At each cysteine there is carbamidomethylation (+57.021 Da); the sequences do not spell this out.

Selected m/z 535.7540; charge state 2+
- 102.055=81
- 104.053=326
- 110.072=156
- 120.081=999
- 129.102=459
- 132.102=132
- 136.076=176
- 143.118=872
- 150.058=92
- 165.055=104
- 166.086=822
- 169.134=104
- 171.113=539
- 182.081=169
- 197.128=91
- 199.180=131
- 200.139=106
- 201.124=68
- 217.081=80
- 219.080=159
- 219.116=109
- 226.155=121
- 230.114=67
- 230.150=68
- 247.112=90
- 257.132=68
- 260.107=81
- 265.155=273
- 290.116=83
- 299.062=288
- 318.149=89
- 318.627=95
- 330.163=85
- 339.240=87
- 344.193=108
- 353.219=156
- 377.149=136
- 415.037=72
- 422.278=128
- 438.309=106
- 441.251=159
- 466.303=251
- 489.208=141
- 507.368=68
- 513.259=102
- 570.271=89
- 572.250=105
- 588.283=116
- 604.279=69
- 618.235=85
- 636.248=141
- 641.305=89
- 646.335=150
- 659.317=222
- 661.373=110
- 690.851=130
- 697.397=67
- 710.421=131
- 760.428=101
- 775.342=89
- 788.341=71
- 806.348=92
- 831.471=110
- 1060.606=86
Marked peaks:
mz,ion
166.09,y1 +F
265.16,y2 +V
641.31,y6
171.11,b2 +AV
588.28,b7
659.32,b8 +A
806.35,b9 +M(ox)
570.27,b7-H2O
788.34,b9-H2O
143.12,a2
219.08,int AM(ox)
219.12,int M(ox)V-CO
230.11,int ASA
247.11,int M(ox)V
260.11,int MGA
290.12,int AAM(ox)
318.15,int AM(ox)V
377.15,int SAAM(ox)
104.05,M immonium
120.08,F immonium
Matches:
1. AVMGASAAM(ox)VF | 98%
PTMs: oxidation on M9
Molecular formula: C46H75N11O14S2
Theoretical neutral mass: 1069.4936 Da
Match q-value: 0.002
From protein: V-type proton ATPase 16 kDa proteolipid subunit c (ATP6V0C, P27449)
Measured neutral mass: 1069.493 Da
Order not fixed by the main ion series: A1-V2, M3-A5, S6-A7

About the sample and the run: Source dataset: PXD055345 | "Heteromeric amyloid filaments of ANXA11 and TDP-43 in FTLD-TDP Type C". Sample organism: Homo sapiens. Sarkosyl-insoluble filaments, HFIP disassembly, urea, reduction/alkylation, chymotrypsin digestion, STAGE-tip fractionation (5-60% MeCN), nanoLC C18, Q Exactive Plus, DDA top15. Sample conditions: material: prefrontal cortex, sarkosyl-insoluble filament extract; clinical group: FTLD-TDP type C; extract: sarkosyl-insoluble, chymotrypsin digest; fraction: 3. Proteins were subjected to digestion with chymotrypsin. Run on Q Exactive Plus, fragmented with HCD.